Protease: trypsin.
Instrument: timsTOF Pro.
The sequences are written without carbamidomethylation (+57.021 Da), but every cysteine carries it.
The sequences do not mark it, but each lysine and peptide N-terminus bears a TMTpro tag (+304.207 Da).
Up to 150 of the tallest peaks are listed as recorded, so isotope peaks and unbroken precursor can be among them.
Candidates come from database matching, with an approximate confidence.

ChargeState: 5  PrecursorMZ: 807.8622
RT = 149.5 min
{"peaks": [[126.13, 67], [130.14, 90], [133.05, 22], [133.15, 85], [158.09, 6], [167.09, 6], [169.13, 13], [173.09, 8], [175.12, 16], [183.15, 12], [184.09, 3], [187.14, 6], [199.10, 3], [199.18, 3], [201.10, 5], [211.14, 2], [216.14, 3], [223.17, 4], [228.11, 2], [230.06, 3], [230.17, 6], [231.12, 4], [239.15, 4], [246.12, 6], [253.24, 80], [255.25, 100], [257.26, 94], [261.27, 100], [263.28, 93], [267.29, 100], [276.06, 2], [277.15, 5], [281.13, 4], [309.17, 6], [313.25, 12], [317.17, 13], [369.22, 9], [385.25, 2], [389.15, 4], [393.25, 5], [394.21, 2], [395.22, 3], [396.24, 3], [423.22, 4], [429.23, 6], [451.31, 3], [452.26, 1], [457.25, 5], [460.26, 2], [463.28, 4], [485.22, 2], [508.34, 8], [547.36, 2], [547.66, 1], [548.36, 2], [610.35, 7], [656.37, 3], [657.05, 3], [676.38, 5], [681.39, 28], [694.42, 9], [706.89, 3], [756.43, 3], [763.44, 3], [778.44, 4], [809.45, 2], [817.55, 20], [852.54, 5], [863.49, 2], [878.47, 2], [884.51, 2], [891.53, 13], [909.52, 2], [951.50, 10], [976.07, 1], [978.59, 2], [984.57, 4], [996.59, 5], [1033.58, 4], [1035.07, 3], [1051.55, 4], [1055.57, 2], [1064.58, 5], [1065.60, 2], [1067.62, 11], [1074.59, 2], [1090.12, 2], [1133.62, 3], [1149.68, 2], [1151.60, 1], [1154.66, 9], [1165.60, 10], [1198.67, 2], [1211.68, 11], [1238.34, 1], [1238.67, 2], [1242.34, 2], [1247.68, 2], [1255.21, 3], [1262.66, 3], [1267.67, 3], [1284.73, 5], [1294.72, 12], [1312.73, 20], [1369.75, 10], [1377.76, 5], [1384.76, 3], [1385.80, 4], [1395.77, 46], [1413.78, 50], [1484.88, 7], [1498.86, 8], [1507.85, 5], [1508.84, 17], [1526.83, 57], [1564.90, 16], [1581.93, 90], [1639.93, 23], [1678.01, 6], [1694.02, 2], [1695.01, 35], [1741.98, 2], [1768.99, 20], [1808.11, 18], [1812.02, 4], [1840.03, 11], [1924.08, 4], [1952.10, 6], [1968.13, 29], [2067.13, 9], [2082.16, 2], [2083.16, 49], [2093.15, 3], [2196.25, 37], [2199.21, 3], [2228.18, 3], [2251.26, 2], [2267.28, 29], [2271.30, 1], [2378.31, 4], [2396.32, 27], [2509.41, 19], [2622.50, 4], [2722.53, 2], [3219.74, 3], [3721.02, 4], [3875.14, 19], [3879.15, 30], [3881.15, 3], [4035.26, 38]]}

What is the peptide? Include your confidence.
* KDGSASGTTLLEALDCILPPTRPTDKPLR	0.99

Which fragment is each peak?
{"130.14": "reporter", "1581.93": "y11", "133.15": "reporter", "126.13": "reporter", "1526.83": "b10", "1413.78": "b9", "2083.16": "y15", "1395.77": "b9-H2O", "4035.26": "prec", "2196.25": "y16", "1695.01": "y12", "2267.28": "y17", "1968.13": "y14", "2396.32": "y18", "1639.93": "b11", "1768.99": "b12", "817.55": "y4", "1312.73": "b8", "2509.41": "y19", "1808.11": "y13", "1508.84": "b10-H2O", "175.12": "y1", "1564.90": "y11-NH3", "1294.72": "b8-H2O", "1840.03": "b13", "1211.68": "b7", "1067.62": "b5", "694.42": "y9++", "1154.66": "b6", "1498.86": "a10", "1484.88": "y10", "1678.01": "y12-NH3", "158.09": "y1-NH3", "1284.73": "a8", "996.59": "b4", "852.54": "b2", "984.57": "y14++", "389.15": "int(LDC)", "2378.31": "y18-H2O", "463.28": "y9+++", "2622.50": "y20", "1812.02": "a13", "1033.58": "y15-NH3++", "1267.67": "b19-NH3++", "756.43": "y17+++", "1255.21": "y19++", "2228.18": "b16", "978.59": "b4-H2O", "1198.67": "y18++", "1090.12": "y16-NH3++", "385.25": "y3", "452.26": "int(PPTR)", "976.07": "y14-NH3++"}

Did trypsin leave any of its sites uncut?
Yes: after K1 (1 in all).

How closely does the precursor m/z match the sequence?
The error is +2.2 ppm relative to the theoretical m/z of 807.8604.